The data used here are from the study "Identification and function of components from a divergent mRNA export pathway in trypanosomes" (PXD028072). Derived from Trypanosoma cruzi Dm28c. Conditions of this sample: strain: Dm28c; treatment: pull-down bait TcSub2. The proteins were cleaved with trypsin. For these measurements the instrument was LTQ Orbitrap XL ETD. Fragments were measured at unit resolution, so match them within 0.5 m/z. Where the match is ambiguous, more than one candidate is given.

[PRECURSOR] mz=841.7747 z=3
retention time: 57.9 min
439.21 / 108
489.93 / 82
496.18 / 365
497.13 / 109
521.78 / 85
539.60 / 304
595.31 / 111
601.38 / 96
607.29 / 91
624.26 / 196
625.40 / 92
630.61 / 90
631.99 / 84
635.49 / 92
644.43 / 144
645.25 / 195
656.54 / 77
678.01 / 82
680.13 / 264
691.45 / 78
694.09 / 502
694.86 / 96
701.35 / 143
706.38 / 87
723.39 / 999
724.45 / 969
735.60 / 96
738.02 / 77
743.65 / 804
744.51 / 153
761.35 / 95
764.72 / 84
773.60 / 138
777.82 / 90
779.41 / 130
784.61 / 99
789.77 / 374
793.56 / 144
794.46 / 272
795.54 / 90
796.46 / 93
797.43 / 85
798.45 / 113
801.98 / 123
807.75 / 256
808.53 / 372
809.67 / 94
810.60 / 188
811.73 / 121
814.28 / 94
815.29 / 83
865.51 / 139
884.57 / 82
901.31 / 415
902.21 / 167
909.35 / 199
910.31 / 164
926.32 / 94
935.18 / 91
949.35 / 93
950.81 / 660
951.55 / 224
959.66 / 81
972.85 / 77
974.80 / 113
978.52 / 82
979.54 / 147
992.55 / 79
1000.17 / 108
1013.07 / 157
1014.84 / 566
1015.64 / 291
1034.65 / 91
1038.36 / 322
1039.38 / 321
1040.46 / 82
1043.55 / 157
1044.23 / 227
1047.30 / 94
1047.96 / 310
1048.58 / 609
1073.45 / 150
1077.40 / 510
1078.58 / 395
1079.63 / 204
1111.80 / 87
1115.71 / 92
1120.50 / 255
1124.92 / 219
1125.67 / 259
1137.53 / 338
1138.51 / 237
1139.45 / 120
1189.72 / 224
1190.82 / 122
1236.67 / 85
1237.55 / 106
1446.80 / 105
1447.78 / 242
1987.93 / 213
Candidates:
* GHKIENVAEVPLVVEDAVQGYEK: very strong, 99%
PTMs: none
Chemical formula: C112H179N29O37
Calculated mass: 2522.3017 Da
Precursor mass error: +0.2 ppm
Share of listed intensity explained: 47%
Backbone bonds with an ion: 12 of 22
Observed mass: 2522.302 Da
Residues the ladder does not order: G1-E9, P11-L12, E22-K23
Annotated peaks: 439.21 [y3]; 496.18 [y4]; 624.26 [y5]; 723.39 [y6]; 794.46 [y7]; 909.35 [y8]; 1038.36 [y9]; 1137.53 [y10]; 1236.67 [y11]; 1446.80 [y13]; 773.60 [y14^2]; 978.52 [b9]; 489.93 [b9^2]; 1077.40 [b10]; 539.60 [b10^2]; 644.43 [b12^2]; 694.09 [b13^2]; 743.65 [b14^2]; 865.51 [b16^2]; 901.31 [b17^2]; 950.81 [b18^2]; 1014.84 [b19^2]; 1043.55 [b20^2]; 1124.92 [b21^2]; 607.29 [y5-17]; 706.38 [y6-17]; 1120.50 [y10-17]; 761.35 [b7-17]; 635.49 [b12-18^2]; 1115.71 [b21-18^2]; 497.13 [y4 iso1]; 625.40 [y5 iso1]; 795.54 [y7 iso1]; 1078.58 [b10 iso1]; 1138.51 [y10 iso1]